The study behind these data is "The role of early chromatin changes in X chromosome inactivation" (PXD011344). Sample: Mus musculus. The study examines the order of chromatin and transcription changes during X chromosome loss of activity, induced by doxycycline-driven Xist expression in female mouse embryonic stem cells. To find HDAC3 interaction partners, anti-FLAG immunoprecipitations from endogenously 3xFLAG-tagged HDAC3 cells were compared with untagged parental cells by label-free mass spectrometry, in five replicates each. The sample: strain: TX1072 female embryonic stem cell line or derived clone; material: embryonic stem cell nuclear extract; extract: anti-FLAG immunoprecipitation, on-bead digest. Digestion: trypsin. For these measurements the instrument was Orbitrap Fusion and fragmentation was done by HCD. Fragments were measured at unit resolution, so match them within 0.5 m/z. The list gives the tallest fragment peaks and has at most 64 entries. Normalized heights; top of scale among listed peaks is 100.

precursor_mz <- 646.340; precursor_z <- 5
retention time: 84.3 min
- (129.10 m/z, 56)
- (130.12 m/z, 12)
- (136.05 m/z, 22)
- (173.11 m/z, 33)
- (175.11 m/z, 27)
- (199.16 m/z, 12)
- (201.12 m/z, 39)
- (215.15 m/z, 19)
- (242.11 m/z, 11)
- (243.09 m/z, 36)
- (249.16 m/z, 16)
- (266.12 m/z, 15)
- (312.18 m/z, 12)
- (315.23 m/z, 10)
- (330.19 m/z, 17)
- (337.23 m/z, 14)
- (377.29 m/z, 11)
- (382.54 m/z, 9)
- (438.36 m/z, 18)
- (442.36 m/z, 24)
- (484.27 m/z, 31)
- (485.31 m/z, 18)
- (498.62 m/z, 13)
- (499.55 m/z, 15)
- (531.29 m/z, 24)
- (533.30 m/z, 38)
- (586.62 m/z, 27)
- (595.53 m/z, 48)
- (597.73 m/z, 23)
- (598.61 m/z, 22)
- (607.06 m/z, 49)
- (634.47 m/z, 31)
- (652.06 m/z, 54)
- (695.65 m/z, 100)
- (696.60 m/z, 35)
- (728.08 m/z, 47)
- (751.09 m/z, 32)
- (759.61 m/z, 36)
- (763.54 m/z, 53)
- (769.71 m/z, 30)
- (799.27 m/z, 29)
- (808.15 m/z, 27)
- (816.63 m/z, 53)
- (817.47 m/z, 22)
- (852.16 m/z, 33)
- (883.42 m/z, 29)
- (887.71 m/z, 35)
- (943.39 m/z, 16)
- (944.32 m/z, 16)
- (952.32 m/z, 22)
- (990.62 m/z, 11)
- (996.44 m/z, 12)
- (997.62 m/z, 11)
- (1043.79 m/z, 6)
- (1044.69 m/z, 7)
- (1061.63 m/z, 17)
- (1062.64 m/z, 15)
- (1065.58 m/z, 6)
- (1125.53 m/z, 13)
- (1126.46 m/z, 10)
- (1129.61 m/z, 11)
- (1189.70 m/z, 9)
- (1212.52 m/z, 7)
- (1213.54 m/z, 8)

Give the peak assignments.
- y1, 175.11
- y5, 634.47
- y7²⁺, 438.36
- y8, 990.62
- y9, 1061.63
- y9²⁺, 531.29
- y10, 1189.70
- y10²⁺, 595.53
- y11²⁺, 652.06
- y12²⁺, 695.65
- y13²⁺, 759.61
- y14²⁺, 816.63
- y15²⁺, 852.16
- y16²⁺, 887.71
- y17²⁺, 952.32
- b2, 266.12
- b7, 883.42
- b7²⁺, 442.36
- b8, 996.44
- b9, 1125.53
- b10, 1212.52
- b10²⁺, 607.06
- b12²⁺, 728.08
- b13²⁺, 763.54
- b14²⁺, 799.27
- b14³⁺, 533.30
- y9-NH3, 1044.69
- b2-NH3, 249.16
- b3-H2O, 377.29
- b9 13C, 1126.46

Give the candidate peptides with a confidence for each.
KHELEMDLESLEAANQSLQADLKLAFKR
Estimated confidence: 99%

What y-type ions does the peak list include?
y1, y5, y7, y8, y9, y10, y11, y12, y13, y14, y15, y16 and y17.

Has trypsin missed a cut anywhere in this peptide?
The missed-cleavage count is 3, with no cut after K1, K23 and K27.

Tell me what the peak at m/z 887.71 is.
mz=887.71; ion=y16²⁺; description=the last 16 residues (AANQSLQADLKLAFKR), charge 2+